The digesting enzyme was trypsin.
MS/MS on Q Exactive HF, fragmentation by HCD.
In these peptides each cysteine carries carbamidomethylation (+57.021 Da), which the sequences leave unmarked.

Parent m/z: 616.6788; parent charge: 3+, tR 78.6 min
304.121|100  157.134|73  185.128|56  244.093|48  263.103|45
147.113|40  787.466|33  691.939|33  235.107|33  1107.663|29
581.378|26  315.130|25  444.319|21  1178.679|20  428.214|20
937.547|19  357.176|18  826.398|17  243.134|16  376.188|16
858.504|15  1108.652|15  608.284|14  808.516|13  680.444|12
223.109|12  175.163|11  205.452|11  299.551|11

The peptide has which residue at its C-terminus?
That is lysine (K).

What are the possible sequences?
IADQLEAGLEQVHLALK
Probability correct: 99%
Alternatives: nothing close

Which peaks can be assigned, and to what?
[(147.113, "y1"), (444.319, "y4"), (581.378, "y5"), (680.444, "y6"), (937.547, "y8"), (1107.663, "y10"), (1178.679, "y11"), (185.128, "b2"), (428.214, "b4"), (157.134, "a2"), (243.134, "internal LE"), (244.093, "internal DQ"), (315.130, "internal ADQ"), (357.176, "internal DQL")]

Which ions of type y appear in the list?
y1, y4, y5, y6, y8, y10 and y11.

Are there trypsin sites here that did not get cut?
None.

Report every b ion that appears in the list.
b2 and b4.

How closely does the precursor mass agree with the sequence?
Calc. m/z 616.6790, error -0.4 ppm.